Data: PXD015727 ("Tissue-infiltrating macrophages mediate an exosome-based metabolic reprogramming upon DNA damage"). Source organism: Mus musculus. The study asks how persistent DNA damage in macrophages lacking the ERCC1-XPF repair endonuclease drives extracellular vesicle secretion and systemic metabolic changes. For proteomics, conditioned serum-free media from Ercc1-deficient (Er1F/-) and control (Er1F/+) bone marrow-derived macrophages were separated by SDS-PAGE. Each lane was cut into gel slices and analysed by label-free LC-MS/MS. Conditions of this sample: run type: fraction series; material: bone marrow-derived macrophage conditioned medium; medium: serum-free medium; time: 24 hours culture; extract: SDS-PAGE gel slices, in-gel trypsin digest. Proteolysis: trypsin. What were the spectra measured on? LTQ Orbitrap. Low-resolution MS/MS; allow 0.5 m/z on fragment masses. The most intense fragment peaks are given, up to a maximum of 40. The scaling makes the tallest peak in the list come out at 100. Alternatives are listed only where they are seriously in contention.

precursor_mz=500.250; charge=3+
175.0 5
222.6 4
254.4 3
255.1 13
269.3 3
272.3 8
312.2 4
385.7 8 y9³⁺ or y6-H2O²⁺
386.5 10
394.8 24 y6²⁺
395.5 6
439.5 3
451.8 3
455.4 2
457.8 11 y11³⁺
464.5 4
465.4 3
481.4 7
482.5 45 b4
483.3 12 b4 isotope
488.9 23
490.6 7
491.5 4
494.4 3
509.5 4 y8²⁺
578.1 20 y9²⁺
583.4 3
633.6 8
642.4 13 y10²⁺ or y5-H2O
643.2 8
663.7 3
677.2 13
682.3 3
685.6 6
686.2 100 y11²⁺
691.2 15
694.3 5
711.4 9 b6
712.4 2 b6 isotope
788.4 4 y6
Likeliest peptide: KSEHNDQSEIRR (0.99)
Calculated mass: 1497.7284 Da; Bond coverage: 4 of 11; Protein: Interferon-induced protein with tetratricopeptide repeats 3 (Ifit3, Q64345); Protein's organism: Mus musculus